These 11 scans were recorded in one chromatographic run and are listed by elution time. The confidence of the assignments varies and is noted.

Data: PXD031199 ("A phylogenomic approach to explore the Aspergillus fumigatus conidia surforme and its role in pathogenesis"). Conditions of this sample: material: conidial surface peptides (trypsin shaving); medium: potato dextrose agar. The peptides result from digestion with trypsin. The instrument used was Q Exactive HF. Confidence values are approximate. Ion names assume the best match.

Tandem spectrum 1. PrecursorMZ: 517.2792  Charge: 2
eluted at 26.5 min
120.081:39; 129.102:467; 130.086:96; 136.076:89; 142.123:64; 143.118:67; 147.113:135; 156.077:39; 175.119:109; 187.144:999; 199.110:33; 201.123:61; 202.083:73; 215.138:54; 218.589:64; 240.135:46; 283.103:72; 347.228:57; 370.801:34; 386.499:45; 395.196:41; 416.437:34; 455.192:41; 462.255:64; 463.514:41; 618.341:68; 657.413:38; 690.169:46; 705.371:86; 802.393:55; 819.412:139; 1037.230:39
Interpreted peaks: y(1) at 147.113, y(3) at 347.228, y(4) at 462.255, y(6) at 618.341, y(7) at 705.371, y(8) at 819.412, b(2) at 215.138, y(1)-H2O at 129.102, y(1)-NH3 at 130.086, y(8)-NH3 at 802.393, a(2) at 187.144, int TV at 201.123, int NS at 202.083
Sequence: TINSGVDTVK
Conf.: near certain, 99%
Modifications: none
Cleavage: one end was not made by the enzyme

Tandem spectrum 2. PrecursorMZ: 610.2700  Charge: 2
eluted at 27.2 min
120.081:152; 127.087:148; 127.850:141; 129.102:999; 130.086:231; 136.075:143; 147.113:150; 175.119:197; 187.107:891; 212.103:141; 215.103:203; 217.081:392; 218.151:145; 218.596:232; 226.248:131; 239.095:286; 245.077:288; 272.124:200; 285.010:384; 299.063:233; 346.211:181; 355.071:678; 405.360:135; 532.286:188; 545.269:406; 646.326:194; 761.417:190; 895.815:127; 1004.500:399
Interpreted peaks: y(1) at 147.113, y(2) at 218.151, y(4) at 346.211, y(5) at 532.286, y(7) at 646.326, b(2) at 245.077, y(1)-H2O at 129.102, y(1)-NH3 at 130.086, a(2) at 217.081
Sequence: DENSQGGWGAAK
Conf.: near certain, 99%
Modifications: none
Cleavage: one end was not made by the enzyme

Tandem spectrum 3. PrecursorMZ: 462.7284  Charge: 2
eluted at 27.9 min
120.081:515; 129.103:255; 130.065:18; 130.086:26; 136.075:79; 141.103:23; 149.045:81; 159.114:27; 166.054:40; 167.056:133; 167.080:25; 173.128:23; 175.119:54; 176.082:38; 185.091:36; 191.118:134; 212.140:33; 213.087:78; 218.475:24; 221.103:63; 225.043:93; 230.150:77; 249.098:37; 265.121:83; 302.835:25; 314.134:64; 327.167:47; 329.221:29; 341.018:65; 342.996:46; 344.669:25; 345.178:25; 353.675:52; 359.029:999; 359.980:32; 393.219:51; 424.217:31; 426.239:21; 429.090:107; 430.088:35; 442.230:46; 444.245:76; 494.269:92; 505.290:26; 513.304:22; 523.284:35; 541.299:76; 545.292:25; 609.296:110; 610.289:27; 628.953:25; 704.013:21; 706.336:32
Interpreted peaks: y(1) at 166.054, y(2) at 265.121, y(3) at 393.219, y(4) at 494.269, y(5) at 609.296, y(6) at 706.336, y(6)(2+) at 353.675, y(3)-CH4SO at 329.221, y(5)-CH4SO at 545.292, y(6)-H2O(2+) at 344.669, a(2) at 191.118, int PDT at 314.134, int DTK-H2O at 327.167, int DTK at 345.178, int PDTK at 442.230, int DTKV at 444.245, int PDTKV at 541.299, Imm-F at 120.081
Sequence: FAPDTKVM[Oxidation]
Conf.: very likely, 90%
Modifications: oxidation on M8
Cleavage: one end was not made by the enzyme

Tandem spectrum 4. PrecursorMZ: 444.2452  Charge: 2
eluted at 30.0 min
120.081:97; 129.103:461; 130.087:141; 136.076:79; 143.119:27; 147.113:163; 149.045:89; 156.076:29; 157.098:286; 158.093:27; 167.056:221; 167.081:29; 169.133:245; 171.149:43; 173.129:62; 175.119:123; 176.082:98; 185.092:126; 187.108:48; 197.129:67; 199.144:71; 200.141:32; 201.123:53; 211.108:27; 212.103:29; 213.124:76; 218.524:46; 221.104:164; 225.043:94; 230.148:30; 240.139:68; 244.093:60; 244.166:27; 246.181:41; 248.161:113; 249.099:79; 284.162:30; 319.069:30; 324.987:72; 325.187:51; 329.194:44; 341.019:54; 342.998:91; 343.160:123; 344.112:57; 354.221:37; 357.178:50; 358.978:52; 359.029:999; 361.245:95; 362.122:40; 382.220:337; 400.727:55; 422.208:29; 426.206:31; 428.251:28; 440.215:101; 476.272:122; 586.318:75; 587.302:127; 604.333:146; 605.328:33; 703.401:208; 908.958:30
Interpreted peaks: y(1) at 147.113, y(2) at 248.161, y(3) at 361.245, y(4) at 476.272, y(5) at 604.333, y(6) at 703.401, y(7)(2+) at 400.727, b(2) at 185.092, b(3) at 284.162, y(1)-H2O at 129.103, y(1)-NH3 at 130.087, y(2)-H2O at 230.148, y(5)-H2O at 586.318, y(5)-NH3 at 587.302, b(2)-H2O at 167.081, a(2) at 157.098, int PVQ at 325.187, int VQD at 343.160, int QDL at 357.178, int PVQD at 440.215
Sequence: SPVQDLTK
Conf.: near certain, 99%
Modifications: none
Cleavage: one end was not made by the enzyme

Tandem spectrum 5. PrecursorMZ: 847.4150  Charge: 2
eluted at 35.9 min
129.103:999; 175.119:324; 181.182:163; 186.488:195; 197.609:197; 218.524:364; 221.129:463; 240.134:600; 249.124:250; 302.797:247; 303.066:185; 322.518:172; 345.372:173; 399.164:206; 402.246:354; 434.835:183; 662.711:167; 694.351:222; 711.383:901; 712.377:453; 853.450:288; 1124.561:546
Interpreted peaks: y(1) at 175.119, y(3) at 402.246, y(6) at 711.383, y(8) at 853.450, b(2) at 249.124, b(6) at 694.351, a(2) at 221.129, int AAP at 240.134
Sequence: TFEKSTM[Oxidation]AAPPDNLR
Conf.: very likely, 85%
Modifications: oxidation on M7
Cleavage: one end was not made by the enzyme

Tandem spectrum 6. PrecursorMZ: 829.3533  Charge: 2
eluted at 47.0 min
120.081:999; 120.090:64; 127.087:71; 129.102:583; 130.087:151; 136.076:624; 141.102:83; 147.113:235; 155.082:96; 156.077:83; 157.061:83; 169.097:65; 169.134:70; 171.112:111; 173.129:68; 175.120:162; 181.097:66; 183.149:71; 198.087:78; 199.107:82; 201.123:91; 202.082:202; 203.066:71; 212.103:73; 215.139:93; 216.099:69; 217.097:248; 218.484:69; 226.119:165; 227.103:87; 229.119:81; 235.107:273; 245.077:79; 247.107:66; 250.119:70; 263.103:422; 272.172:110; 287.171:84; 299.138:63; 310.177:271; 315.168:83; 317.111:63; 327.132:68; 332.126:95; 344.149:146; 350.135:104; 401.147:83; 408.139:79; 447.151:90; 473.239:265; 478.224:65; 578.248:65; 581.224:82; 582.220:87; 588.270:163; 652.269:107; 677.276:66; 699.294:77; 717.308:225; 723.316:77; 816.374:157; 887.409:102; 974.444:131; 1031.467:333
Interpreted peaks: y(1) at 147.113, y(2) at 310.177, y(3) at 473.239, y(4) at 588.270, y(5) at 717.308, y(6) at 816.374, y(7) at 887.409, y(8) at 974.444, y(9) at 1031.467, b(2) at 263.103, b(3) at 350.135, y(1)-H2O at 129.102, y(1)-NH3 at 130.087, y(5)-H2O at 699.294, b(3)-H2O at 332.126, b(4)-NH3 at 447.151, a(2) at 235.107, int AV at 171.112, int GSA-H2O at 198.087, int VE-CO at 201.123, int SN at 202.082, int DS at 203.066, int GSA at 216.099, int VE at 229.119, int ED at 245.077, int YY-CO at 299.138, int GSAV at 315.168, int DSN at 317.111, int YY at 327.132, int EDY at 408.139, Imm-F at 120.081, Imm-Y at 136.076
Sequence: FDSNYGSAVEDYYK
Conf.: near certain, 99%
Modifications: none
Cleavage: one end was not made by the enzyme

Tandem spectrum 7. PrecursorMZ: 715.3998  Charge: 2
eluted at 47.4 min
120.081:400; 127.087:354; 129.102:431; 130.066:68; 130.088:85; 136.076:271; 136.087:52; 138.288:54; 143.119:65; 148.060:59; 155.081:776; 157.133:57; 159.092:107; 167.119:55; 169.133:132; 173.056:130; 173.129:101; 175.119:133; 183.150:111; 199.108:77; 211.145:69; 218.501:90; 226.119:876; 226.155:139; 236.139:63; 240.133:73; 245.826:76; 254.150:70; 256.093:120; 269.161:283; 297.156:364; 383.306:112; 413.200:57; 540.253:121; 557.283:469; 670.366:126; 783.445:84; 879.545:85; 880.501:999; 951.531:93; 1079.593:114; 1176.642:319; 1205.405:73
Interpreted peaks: y(1) at 175.119, y(5) at 557.283, y(6) at 670.366, y(7) at 783.445, y(8) at 880.501, y(9) at 951.531, y(11) at 1079.593, y(12) at 1176.642, b(2) at 155.081, b(3) at 254.150, y(5)-NH3 at 540.253, b(3)-H2O at 236.139, a(2) at 127.087, a(3) at 226.155, int PL-CO at 183.150, int PL at 211.145, int PGA at 226.119, int AAP at 240.133, int PGAA at 297.156
Sequence: GPVPGAAPLLPNNGR
Conf.: near certain, 99%
Modifications: none
Cleavage: one end was not made by the enzyme

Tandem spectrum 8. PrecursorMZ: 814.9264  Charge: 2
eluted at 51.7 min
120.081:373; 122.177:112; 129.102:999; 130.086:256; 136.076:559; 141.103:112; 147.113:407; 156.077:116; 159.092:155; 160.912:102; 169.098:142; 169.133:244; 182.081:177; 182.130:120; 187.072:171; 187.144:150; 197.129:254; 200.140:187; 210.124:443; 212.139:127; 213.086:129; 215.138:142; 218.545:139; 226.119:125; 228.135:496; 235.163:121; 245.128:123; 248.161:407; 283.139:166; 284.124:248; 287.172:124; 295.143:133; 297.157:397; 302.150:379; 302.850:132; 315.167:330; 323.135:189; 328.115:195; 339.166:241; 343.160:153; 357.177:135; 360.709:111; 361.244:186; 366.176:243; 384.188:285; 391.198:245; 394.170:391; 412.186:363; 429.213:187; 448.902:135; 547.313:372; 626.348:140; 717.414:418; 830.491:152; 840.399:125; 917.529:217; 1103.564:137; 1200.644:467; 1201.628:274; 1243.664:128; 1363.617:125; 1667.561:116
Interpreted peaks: y(1) at 147.113, y(2) at 248.161, y(3) at 361.244, y(5) at 547.313, y(7) at 717.414, y(8) at 830.491, y(9) at 917.529, y(12) at 1200.644, b(2) at 228.135, b(3) at 315.167, b(4) at 429.213, y(1)-NH3 at 130.086, b(2)-H2O at 210.124, b(3)-H2O at 297.157, b(4)-NH3 at 412.186, a(1) at 129.102, a(2) at 200.140, a(3) at 287.172, int PA-CO at 141.103, int PA at 169.098, int AD at 187.072, int LT-CO at 187.144, int LT-H2O at 197.129, int LT at 215.138, int NPA at 283.139, int PAD at 284.124, int GLGE at 357.177
Sequence: K[Formyl]ASNPADSLGLGELTK
Conf.: toss-up, 60%
Runners-up: [Formyl]-KASNPADSLGLGELTK - long shot, 15%; KAS[Formyl]NPADSLGLGELTK - long shot, 15%
The site of the modification is ambiguous.

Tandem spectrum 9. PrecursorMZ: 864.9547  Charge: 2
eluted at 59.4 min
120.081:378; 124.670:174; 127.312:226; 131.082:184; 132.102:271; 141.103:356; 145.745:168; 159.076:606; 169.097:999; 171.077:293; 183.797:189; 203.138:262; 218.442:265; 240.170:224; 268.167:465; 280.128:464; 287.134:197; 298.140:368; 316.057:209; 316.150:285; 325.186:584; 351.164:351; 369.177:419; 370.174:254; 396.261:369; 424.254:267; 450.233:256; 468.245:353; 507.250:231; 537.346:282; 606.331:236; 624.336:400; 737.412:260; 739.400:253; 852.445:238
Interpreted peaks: y(1) at 132.102, y(2) at 203.138, b(3) at 298.140, b(4) at 369.177, b(5) at 468.245, b(7) at 624.336, b(8) at 737.412, b(3)-H2O at 280.128, b(4)-H2O at 351.164, b(5)-H2O at 450.233, int PAV at 268.167, int SAQ at 287.134, int ISD at 316.150, int PAVG at 325.186, int PAVGV at 424.254
Sequence: EAPAVGVISDISAQTSAL
Conf.: very likely, 90%
Modifications: none
Cleavage: one end was not made by the enzyme

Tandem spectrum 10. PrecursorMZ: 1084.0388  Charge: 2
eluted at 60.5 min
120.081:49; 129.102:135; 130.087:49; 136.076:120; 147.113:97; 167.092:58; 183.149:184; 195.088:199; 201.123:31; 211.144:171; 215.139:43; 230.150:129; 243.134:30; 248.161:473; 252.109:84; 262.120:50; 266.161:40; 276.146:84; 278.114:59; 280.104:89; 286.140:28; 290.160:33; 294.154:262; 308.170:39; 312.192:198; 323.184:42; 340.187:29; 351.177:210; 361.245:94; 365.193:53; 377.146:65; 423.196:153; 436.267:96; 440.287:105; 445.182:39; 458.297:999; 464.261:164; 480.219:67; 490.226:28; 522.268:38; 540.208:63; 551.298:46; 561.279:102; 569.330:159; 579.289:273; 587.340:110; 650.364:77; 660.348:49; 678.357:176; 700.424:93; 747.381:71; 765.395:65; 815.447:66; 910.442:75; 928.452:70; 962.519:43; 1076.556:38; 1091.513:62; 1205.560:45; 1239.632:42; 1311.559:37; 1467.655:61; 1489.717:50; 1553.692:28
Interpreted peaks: y(1) at 147.113, y(2) at 248.161, y(3) at 361.245, y(4) at 458.297, y(5) at 587.340, y(6) at 700.424, y(7) at 815.447, y(8) at 962.519, y(9) at 1076.556, y(10) at 1239.632, y(12) at 1489.717, b(3) at 308.170, b(4) at 365.193, b(5) at 464.261, b(6) at 579.289, b(7) at 678.357, b(8) at 765.395, b(9) at 928.452, b(10) at 1091.513, b(11) at 1205.560, b(13) at 1467.655, y(1)-H2O at 129.102, y(1)-NH3 at 130.087, y(2)-H2O at 230.150, y(4)-H2O at 440.287, y(5)-H2O at 569.330, b(3)-H2O at 290.160, b(6)-H2O at 561.279, b(7)-H2O at 660.348, b(8)-H2O at 747.381, b(9)-H2O at 910.442, a(5) at 436.267, a(6) at 551.298, a(7) at 650.364, int GH-CO at 167.092, int PL-CO at 183.149, int GH at 195.088, int PL at 211.144, int LT at 215.139, int IE at 243.134, int GHG at 252.109, int NF at 262.120, int YN at 278.114, int HGV at 294.154, int PLT at 312.192, int IEP at 340.187, int GHGV at 351.177, int NFD at 377.146, int NFDI at 490.226, int YNFD at 540.208, Imm-F at 120.081, Imm-Y at 136.076
Sequence: LGHGVDVSYYNFDIEPLTK
Conf.: likely, 75%

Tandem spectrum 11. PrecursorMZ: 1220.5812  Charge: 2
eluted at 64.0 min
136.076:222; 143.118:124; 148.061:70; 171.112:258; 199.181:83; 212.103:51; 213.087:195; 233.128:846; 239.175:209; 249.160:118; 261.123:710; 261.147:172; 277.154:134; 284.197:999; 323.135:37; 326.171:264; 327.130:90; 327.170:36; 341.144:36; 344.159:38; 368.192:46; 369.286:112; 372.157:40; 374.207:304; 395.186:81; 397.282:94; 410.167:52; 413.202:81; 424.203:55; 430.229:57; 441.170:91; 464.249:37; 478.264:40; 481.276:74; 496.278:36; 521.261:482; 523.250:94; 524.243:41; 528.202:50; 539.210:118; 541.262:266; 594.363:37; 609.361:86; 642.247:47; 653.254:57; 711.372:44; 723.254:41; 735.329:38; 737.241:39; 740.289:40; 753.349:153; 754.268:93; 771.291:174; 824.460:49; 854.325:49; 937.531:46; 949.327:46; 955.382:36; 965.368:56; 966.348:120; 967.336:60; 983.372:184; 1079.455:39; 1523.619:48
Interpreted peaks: y(1) at 148.061, y(2) at 261.147, y(3) at 424.203, y(4) at 521.261, b(2) at 171.112, b(3) at 284.197, b(4) at 397.282, b(6) at 609.361, b(9) at 937.531, a(2) at 143.118, a(4) at 369.286, int IPD at 326.171, int DPN at 327.130, int QPD at 341.144, int PYL at 374.207, int PDLS at 413.202, int PNDN at 441.170, int PNDNS at 528.202, int PDPND at 539.210, int PDLSQ at 541.262, int PNDNSN at 642.247, int PDPNDN at 653.254, Imm-Y at 136.076
Sequence: GLLIPDLSQPDPNDNSNEPYLE
Conf.: very likely, 90%
Modifications: none
Cleavage: one end was not made by the enzyme